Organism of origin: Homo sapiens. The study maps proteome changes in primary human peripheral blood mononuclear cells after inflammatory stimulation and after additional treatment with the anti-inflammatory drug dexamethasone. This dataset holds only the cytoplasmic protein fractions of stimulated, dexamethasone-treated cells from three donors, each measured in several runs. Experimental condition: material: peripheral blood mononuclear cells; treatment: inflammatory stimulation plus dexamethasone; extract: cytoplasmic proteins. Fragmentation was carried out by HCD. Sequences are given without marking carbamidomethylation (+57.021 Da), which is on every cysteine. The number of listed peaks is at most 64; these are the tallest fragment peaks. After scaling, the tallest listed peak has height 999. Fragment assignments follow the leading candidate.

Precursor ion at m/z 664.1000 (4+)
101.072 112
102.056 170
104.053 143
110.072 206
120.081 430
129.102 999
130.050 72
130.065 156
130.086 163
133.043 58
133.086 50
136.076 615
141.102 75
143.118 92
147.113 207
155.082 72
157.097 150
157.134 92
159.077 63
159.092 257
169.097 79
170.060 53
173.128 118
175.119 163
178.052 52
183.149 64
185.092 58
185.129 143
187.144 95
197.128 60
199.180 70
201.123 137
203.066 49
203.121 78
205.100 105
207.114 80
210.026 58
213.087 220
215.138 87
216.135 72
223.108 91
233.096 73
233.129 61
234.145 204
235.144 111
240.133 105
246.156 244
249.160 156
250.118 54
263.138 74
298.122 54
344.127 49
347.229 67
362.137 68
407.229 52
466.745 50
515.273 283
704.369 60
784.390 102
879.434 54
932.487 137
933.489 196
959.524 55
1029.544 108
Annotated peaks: 147.113 [y1]; 234.145 [y2]; 347.229 [y3]; 933.489 [y8]; 130.050 [b1]; 362.137 [b3]; 129.102 [y1-H2O]; 130.086 [y1-NH3]; 216.135 [y2-H2O]; 1029.544 [y9-NH3]; 515.273 [y9-NH3 2+]; 213.087 [b2-H2O]; 344.127 [b3-H2O]; 102.056 [a1]; 101.072 [imm. Q]; 104.053 [imm. M]; 136.076 [imm. Y]
Peptide: (+42.01)-STMVYIKEDKLEKLTQDEIISK [good]
Modifications: acetylation on the N-terminus; Molecular formula: C117H197N27O40S; Error: -8.4 ppm; Matched intensity: 44%; Bond coverage: 6 of 21; Precursor neutral mass: 2652.371 Da; Residues the ladder does not order: T2-M3, V4-L14, T15-I19